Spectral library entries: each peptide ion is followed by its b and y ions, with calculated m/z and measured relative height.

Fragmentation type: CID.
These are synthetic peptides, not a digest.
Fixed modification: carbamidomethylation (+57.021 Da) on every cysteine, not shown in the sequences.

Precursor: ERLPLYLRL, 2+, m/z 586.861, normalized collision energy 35
286.151: 10 [b2], 288.203: 2 [y2], 305.190: 1 [b5(2+)], 339.221: 1 [y5(2+)],
386.721: 2 [b6(2+)], 387.747: 4 [y6(2+)], 399.235: 4 [b3], 401.287: 3 [y3],
443.263: 1 [b7(2+)], 444.289: 1 [y7(2+)], 496.288: 1 [b4], 521.314: 48 [b8(2+)],
522.340: 100 [y8(2+)], 564.350: 9 [y4], 609.372: 4 [b5], 677.434: 2 [y5],
772.435: 9 [b6], 774.487: 25 [y6], 885.519: 7 [b7], 887.571: 17 [y7],
1041.620: 1 [b8]

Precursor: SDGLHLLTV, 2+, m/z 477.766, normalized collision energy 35
203.066: 10 [b2], 219.134: 60 [y2], 260.088: 2 [b3], 312.161: 2 [b6(2+)],
332.218: 3 [y3], 348.226: 1 [y6(2+)], 368.703: 2 [b7(2+)], 373.172: 3 [b4],
376.737: 3 [y7(2+)], 419.227: 31 [b8(2+)], 434.250: 2 [y8(2+)], 510.231: 8 [b5],
582.361: 6 [y5], 623.315: 8 [b6], 695.445: 1 [y6], 736.399: 100 [b7],
752.466: 22 [y7], 837.446: 71 [b8], 867.493: 1 [y8]

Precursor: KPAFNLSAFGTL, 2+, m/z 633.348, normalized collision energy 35
226.155: 3 [b2], 233.150: 14 [y2], 290.171: 13 [y3], 297.192: 3 [b3],
336.197: 1 [b6(2+)], 415.232: 1 [b8(2+)], 437.239: 23 [y4], 444.261: 15 [b4],
488.766: 7 [b9(2+)], 508.277: 14 [y5], 517.277: 5 [b10(2+)], 567.801: 100 [b11(2+)],
595.309: 18 [y6], 671.388: 31 [b6], 708.393: 5 [y7], 758.420: 20 [b7],
822.436: 8 [y8], 829.457: 69 [b8], 969.504: 3 [y9], 976.525: 76 [b9],
1033.547: 34 [b10], 1040.541: 3 [y10], 1134.594: 13 [b11], 1137.594: 1 [y11]

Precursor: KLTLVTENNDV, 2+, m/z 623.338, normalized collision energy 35
233.113: 3 [y2], 242.186: 2 [b2], 278.197: 1 [b5(2+)], 343.234: 5 [b3],
347.156: 2 [y3], 450.263: 1 [b8(2+)], 456.318: 12 [b4], 461.199: 8 [y4],
507.285: 3 [b9(2+)], 555.386: 100 [b5], 564.798: 48 [b10(2+)], 590.242: 8 [y5],
656.434: 17 [b6], 691.289: 66 [y6], 785.477: 14 [b7], 790.358: 10 [y7],
899.520: 6 [b8], 903.442: 6 [y8], 1004.490: 4 [y9], 1013.563: 9 [b9],
1117.573: 1 [y10], 1128.589: 5 [b10]

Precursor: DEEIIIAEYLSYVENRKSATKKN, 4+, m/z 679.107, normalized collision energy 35
195.129: 1 [y3(2+)], 245.077: 29 [b2], 259.492: 1 [y7(3+)], 261.156: 1 [y2],
281.171: 1 [y5(2+)], 311.526: 1 [y8(3+)], 324.687: 1 [y6(2+)], 349.540: 1 [y9(3+)],
374.119: 61 [b3], 389.251: 1 [y3], 392.555: 1 [y10(3+)], 425.577: 2 [y11(3+)],
466.785: 1 [y8(2+)], 487.203: 42 [b4], 490.298: 2 [y4], 508.942: 2 [y13(3+)],
523.807: 2 [y9(2+)], 546.637: 2 [y14(3+)], 561.336: 1 [y5], 588.328: 7 [y10(2+)],
600.288: 27 [b5], 600.992: 18 [y15(3+)], 637.862: 6 [y11(2+)], 648.367: 6 [y6],
689.353: 1 [b17(3+)], 713.372: 10 [b6], 718.364: 2 [b18(3+)], 719.394: 3 [y12(2+)],
762.910: 9 [y13(2+)], 775.725: 9 [b20(3+)], 776.462: 3 [y7], 784.409: 7 [b7],
818.423: 100 [b21(3+)], 823.783: 7 [y21(3+)], 861.122: 11 [b22(3+)], 900.984: 4 [y15(2+)],
913.451: 3 [b8], 932.564: 2 [y8], 965.505: 9 [y16(2+)], 969.478: 3 [b16(2+)],
1001.024: 21 [y17(2+)], 1033.526: 1 [b17(2+)], 1046.607: 1 [y9], 1057.566: 12 [y18(2+)],
1076.515: 1 [b9], 1112.560: 3 [b19(2+)], 1114.108: 5 [y19(2+)], 1170.650: 1 [y20(2+)],
1175.649: 1 [y10], 1189.599: 1 [b10], 1274.718: 1 [y11], 1276.631: 1 [b11],
1299.692: 1 [y22(2+)], 1437.781: 1 [y12], 1439.694: 1 [b12], 1667.805: 1 [b14]

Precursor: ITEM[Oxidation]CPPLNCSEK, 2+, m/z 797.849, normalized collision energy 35
276.155: 2 [y2], 344.182: 1 [b3], 363.187: 2 [y3], 424.203: 1 [y7(2+)],
472.729: 2 [y8(2+)], 491.217: 5 [b4], 523.218: 9 [y4], 552.744: 2 [y9(2+)],
626.262: 11 [y10(2+)], 637.261: 22 [y5], 651.248: 19 [b5], 690.783: 14 [y11(2+)],
741.307: 17 [y12(2+)], 748.300: 5 [b6], 750.345: 11 [y6], 845.353: 7 [b7],
847.398: 13 [y7], 944.451: 100 [y8], 958.437: 9 [b8], 1072.480: 4 [b9],
1104.481: 20 [y9], 1232.511: 2 [b10], 1251.517: 5 [y10], 1319.543: 1 [b11],
1380.559: 2 [y11], 1448.585: 3 [b12], 1481.607: 1 [y12]

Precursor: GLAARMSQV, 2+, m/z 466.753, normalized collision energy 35
171.113: 10 [b2], 235.148: 1 [b5(2+)], 242.150: 8 [b3], 246.145: 9 [y2],
300.668: 1 [b6(2+)], 313.187: 4 [b4], 333.177: 7 [y3], 344.184: 1 [b7(2+)],
346.181: 1 [y6(2+)], 381.700: 21 [y7(2+)], 408.213: 100 [b8(2+)], 438.242: 2 [y8(2+)],
464.217: 1 [y4], 469.288: 5 [b5], 600.329: 12 [b6], 620.318: 9 [y5],
687.361: 21 [b7], 691.356: 13 [y6], 762.393: 30 [y7], 815.419: 21 [b8],
875.477: 1 [y8]

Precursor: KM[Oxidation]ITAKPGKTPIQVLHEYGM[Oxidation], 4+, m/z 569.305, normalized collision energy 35
166.053: 11 [y1], 195.114: 2 [b3(2+)], 223.075: 7 [y2], 230.472: 1 [b6(3+)],
245.638: 1 [b4(2+)], 262.823: 2 [b7(3+)], 276.138: 3 [b2], 281.157: 2 [b5(2+)],
324.528: 1 [b9(3+)], 345.204: 3 [b6(2+)], 358.211: 2 [b10(3+)], 383.165: 3 [y6(2+)],
386.138: 5 [y3], 389.222: 3 [b3], 390.562: 2 [b11(3+)], 393.731: 3 [b7(2+)],
422.241: 7 [b8(2+)], 428.257: 6 [b12(3+)], 432.700: 5 [y7(2+)], 477.915: 5 [y12(3+)],
486.289: 9 [b9(2+)], 490.269: 5 [b4], 496.729: 7 [y8(2+)], 496.922: 7 [y13(3+)],
503.966: 8 [b14(3+)], 515.181: 35 [y4], 529.273: 60 [y14(3+)], 536.813: 31 [b10(2+)],
553.271: 100 [y9(2+)], 561.307: 45 [b5], 585.339: 2 [b11(2+)], 587.347: 12 [b16(3+)],
595.650: 5 [y16(3+)], 601.797: 2 [y10(2+)], 629.333: 2 [y17(3+)], 630.361: 33 [b17(3+)],
641.881: 11 [b12(2+)], 652.240: 9 [y5], 652.321: 9 [y11(2+)], 667.028: 4 [y18(3+)],
684.715: 49 [b18(3+)], 689.401: 17 [b6], 705.911: 57 [b13(2+)], 716.039: 23 [y19(3+)],
716.369: 23 [y12(2+)], 744.879: 4 [y13(2+)], 755.445: 3 [b14(2+)], 765.324: 13 [y6],
786.454: 3 [b7], 793.406: 36 [y14(2+)], 811.987: 3 [b15(2+)], 843.476: 2 [b8],
857.453: 3 [y15(2+)], 864.392: 14 [y7], 880.516: 2 [b16(2+)], 943.496: 1 [y17(2+)],
971.571: 15 [b9], 992.451: 7 [y8], 1026.569: 1 [b18(2+)], 1055.080: 1 [b19(2+)],
1072.618: 1 [b10], 1073.555: 1 [y19(2+)], 1202.587: 1 [y10], 1303.635: 1 [y11],
1410.814: 1 [b13]

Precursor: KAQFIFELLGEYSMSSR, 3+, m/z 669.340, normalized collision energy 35
200.139: 2 [b2], 238.137: 1 [b4(2+)], 262.151: 21 [y2], 284.131: 5 [y5(2+)],
328.198: 7 [b3], 349.183: 31 [y3], 365.663: 5 [y6(2+)], 368.213: 2 [b6(2+)],
430.184: 5 [y7(2+)], 432.734: 6 [b7(2+)], 458.695: 12 [y8(2+)], 475.266: 17 [b4],
480.223: 52 [y4], 489.276: 34 [b8(2+)], 515.237: 17 [y9(2+)], 545.818: 59 [b9(2+)],
567.255: 75 [y5], 571.779: 8 [y10(2+)], 574.329: 41 [b10(2+)], 588.350: 18 [b5],
636.300: 19 [y11(2+)], 638.850: 61 [b11(2+)], 720.382: 45 [b12(2+)], 730.319: 61 [y6],
735.419: 16 [b6], 763.898: 39 [b13(2+)], 766.377: 20 [y13(2+)], 829.418: 31 [b14(2+)],
839.911: 11 [y14(2+)], 859.361: 28 [y7], 864.461: 27 [b7], 872.934: 32 [b15(2+)],
903.940: 12 [y15(2+)], 916.383: 100 [y8], 916.450: 100 [b16(2+)], 939.459: 9 [y16(2+)],
977.545: 36 [b8], 1029.467: 9 [y9], 1090.630: 16 [b9], 1142.551: 2 [y10],
1147.651: 4 [b10], 1276.694: 3 [b11], 1439.757: 1 [b12]